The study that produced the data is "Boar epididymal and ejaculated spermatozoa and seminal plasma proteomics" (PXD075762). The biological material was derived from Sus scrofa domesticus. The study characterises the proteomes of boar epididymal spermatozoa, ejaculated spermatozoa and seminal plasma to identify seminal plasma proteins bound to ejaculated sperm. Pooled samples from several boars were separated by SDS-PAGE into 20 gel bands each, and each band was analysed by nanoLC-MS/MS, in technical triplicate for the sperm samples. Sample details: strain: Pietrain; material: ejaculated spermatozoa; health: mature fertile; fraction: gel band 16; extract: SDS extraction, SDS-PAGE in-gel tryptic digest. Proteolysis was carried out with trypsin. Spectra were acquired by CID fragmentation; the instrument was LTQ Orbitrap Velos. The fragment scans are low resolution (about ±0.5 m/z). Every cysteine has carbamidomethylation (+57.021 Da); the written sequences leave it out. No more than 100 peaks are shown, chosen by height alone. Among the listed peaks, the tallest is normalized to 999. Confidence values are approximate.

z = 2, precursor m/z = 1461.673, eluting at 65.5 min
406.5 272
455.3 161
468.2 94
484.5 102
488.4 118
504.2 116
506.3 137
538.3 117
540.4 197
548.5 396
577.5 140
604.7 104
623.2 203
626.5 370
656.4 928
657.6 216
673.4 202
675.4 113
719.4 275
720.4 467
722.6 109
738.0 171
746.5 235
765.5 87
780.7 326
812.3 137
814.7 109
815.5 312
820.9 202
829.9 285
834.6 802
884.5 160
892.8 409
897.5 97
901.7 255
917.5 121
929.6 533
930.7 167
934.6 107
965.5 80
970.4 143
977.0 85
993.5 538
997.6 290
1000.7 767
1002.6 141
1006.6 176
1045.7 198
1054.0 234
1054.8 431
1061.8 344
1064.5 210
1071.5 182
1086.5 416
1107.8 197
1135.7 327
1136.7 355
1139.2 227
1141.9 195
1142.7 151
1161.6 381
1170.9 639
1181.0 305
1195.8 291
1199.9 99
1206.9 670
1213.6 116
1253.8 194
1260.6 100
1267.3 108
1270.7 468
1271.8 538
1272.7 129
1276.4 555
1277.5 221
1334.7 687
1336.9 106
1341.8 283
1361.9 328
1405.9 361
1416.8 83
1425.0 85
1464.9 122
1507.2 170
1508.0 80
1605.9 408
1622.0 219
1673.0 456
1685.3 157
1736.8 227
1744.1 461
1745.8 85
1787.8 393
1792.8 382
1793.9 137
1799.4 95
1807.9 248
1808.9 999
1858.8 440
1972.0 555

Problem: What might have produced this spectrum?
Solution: IGDSPIPGSGAYADDTAGAAAATGDGDILM[Oxidation]R
Confidence in the match: very strong, 99%

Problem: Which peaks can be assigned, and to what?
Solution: [(548.5, "y4"), (720.4, "y6"), (993.5, "y9"), (1064.5, "y10"), (1135.7, "y11"), (1334.7, "y14"), (1405.9, "y15"), (1622.0, "y17"), (1736.8, "y18"), (1807.9, "y19"), (1170.9, "y25²⁺"), (1416.8, "b15"), (1787.8, "b20"), (1858.8, "b21"), (1260.6, "y13-NH3"), (719.4, "b8-H2O"), (934.6, "b11-H2O")]